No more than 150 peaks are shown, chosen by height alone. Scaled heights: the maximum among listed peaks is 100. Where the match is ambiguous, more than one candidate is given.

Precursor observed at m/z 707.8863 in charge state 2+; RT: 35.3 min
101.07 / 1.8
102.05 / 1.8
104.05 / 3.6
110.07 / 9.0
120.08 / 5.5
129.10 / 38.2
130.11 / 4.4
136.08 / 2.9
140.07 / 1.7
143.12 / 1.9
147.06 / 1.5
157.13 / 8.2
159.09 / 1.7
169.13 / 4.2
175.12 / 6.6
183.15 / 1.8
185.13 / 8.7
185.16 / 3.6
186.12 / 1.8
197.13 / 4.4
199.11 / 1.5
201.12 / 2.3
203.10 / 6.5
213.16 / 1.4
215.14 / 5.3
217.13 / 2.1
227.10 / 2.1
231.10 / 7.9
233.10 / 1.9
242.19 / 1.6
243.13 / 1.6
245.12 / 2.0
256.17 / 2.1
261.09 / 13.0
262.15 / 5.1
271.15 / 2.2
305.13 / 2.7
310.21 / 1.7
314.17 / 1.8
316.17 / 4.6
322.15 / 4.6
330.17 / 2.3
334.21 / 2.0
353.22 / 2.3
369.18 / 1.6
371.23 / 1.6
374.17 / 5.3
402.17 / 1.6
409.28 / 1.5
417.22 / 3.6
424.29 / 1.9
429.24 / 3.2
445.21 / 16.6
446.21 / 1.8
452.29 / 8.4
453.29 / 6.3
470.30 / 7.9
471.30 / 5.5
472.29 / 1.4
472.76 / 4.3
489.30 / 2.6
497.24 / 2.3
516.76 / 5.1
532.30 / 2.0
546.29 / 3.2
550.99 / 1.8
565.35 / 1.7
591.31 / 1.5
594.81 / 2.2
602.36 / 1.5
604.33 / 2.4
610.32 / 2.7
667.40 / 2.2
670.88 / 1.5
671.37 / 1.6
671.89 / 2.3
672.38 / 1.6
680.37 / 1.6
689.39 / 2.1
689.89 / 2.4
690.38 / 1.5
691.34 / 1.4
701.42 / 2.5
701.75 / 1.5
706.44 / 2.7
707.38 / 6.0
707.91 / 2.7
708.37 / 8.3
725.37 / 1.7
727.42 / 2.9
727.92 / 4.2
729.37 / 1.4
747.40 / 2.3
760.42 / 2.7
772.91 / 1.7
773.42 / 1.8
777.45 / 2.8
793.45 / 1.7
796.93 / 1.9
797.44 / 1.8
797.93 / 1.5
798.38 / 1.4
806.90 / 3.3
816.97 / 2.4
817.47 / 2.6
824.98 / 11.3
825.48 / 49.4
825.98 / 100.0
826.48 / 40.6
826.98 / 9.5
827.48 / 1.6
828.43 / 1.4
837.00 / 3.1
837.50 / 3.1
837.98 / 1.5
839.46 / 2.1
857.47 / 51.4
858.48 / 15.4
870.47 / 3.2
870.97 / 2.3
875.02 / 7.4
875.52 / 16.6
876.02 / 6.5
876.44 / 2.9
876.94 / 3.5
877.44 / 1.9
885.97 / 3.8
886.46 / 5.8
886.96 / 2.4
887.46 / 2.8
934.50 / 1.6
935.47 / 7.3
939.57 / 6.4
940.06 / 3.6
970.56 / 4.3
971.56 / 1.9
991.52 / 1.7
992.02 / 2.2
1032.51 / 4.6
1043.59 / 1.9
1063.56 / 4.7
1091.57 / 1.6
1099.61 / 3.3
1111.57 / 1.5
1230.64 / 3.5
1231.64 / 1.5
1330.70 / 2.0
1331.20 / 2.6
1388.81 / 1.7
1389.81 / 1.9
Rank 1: AIMEIPGVDQLTK
How sure: 99%
PTMs: none | Elemental formula: C62H107N15O20S | Intensity explained: 24% | Backbone bonds with an ion: 7 of 12 | Observed mass: 1413.758 Da | Order taken from the database: A1-I2, G7-V8, Q10-K13
Fragment matches:
489.30 → y4
604.33 → y5
760.42 → y7
857.47 → y8
429.24 → y8++
970.56 → y9
1099.61 → y10
1230.64 → y11
185.13 → b2
316.17 → b3
445.21 → b4
129.10 → y1-H2O
839.46 → y8-H2O
157.13 → a2
417.22 → a4
101.07 → immonium Q
102.05 → immonium E
104.05 → immonium M
130.11 → y1-H2O isotope
446.21 → b4 isotope
858.48 → y8 isotope
971.56 → y9 isotope
1231.64 → y11 isotope
Probable second peptide in the scan: RFILHYNFPPFSVGDTGR/3 at m/z 708.36, with y1 175.12, b5 667.40, y7 691.34, y10 1032.51, b8 1091.57

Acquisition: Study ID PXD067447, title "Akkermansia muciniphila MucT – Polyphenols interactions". Material from Akkermansia muciniphila ATCC BAA-835 was analysed. Experimental condition: strain: MucT (ATCC BAA-835); material: cells; medium: basal medium; treatment: vehicle control; time: 12 h. Enzyme: trypsin. Instrument: Orbitrap Exploris 480 (fragmentation by HCD).